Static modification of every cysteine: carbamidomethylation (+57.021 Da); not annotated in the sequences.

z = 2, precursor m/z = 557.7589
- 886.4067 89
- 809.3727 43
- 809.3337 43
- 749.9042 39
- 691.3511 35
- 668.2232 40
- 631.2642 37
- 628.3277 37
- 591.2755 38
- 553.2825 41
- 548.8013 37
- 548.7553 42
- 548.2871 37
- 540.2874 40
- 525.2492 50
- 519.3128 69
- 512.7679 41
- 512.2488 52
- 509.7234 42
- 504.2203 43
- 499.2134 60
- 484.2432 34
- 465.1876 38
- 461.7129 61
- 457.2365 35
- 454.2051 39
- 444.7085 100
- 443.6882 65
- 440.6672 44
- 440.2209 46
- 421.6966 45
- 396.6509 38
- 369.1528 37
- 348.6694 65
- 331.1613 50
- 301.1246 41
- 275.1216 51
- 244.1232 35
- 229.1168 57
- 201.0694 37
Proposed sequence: VETGHHFCK (0.90)
Mods: only the fixed ones
Monoisotopic mass: 1113.5026 Da
Mass error: +0.6 ppm
Share of listed intensity explained: 20%
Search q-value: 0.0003
Protein: CTCHY-type domain-containing protein (NEF87_002487, A0ABY6HRR0)
Location: 131-139
Stretches of unproven order: V1-E2, T3-H5, F7-K9
Labelled peaks:
- 886.4067 89 [y7]
- 809.3727 43 [?]
- 809.3337 43 [?]
- 749.9042 39 [?]
- 691.3511 35 [?]
- 668.2232 40 [?]
- 631.2642 37 [?]
- 628.3277 37 [?]
- 591.2755 38 [y4]
- 553.2825 41 [?]
- 548.8013 37 [?]
- 548.7553 42 [parent-H2O²⁺]
- 548.2871 37 [?]
- 540.2874 40 [?]
- 525.2492 50 [?]
- 519.3128 69 [?]
- 512.7679 41 [?]
- 512.2488 52 [?]
- 509.7234 42 [?]
- 504.2203 43 [?]
- 499.2134 60 [y8-H2O²⁺]
- 484.2432 34 [?]
- 465.1876 38 [?]
- 461.7129 61 [?]
- 457.2365 35 [?]
- 454.2051 39 [y3]
- 444.7085 100 [?]
- 443.6882 65 [?]
- 440.6672 44 [?]
- 440.2209 46 [?]
- 421.6966 45 [?]
- 396.6509 38 [?]
- 369.1528 37 [?]
- 348.6694 65 [?]
- 331.1613 50 [b6²⁺]
- 301.1246 41 [?]
- 275.1216 51 [?]
- 244.1232 35 [?]
- 229.1168 57 [b2]
- 201.0694 37 [?]

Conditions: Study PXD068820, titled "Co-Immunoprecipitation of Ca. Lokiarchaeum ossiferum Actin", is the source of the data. The sample was sourced from Candidatus Lokiarchaeum ossiferum. Conditions of this sample: material: formaldehyde-crosslinked cell lysate; treatment: IgG beads (control); extract: immunoprecipitation, on-bead digest. Protease: trypsin. The instrument used was timsTOF HT.